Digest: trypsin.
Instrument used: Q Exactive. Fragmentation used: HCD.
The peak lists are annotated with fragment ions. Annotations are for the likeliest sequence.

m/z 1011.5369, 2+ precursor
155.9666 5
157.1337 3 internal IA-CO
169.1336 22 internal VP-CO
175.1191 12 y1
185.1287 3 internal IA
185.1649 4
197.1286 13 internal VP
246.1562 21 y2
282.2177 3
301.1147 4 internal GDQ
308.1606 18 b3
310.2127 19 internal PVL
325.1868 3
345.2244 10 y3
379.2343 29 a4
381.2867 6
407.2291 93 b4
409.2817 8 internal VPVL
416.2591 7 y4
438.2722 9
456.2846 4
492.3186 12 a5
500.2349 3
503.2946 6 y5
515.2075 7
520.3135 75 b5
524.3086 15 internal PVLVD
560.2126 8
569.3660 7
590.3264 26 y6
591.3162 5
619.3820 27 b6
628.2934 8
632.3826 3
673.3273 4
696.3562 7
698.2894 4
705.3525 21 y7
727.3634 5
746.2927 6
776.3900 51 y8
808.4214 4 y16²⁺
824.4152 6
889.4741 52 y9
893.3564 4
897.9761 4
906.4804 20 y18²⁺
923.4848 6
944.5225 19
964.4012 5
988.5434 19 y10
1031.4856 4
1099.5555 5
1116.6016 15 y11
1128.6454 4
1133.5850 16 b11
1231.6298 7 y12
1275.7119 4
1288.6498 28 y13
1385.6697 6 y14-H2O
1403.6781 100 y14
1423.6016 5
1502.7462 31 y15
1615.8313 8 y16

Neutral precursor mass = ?
Mass (neutral) 2021.059 Da, computed as (m/z − 1.00728) × 2.

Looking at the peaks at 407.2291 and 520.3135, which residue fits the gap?
The interval measures 113.0844 and matches leucine or isoleucine (L/I), residue mass 113.0841.

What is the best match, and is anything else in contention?
[-17.0265]-QVPVLVDGDQVIADSSAVAR
Est. probability: 0.90

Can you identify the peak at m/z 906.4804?
The peak at m/z 906.4804 belongs to y18²⁺, i.e. the last 18 residues (PVLVDGDQVIADSSAVAR), charge 2+.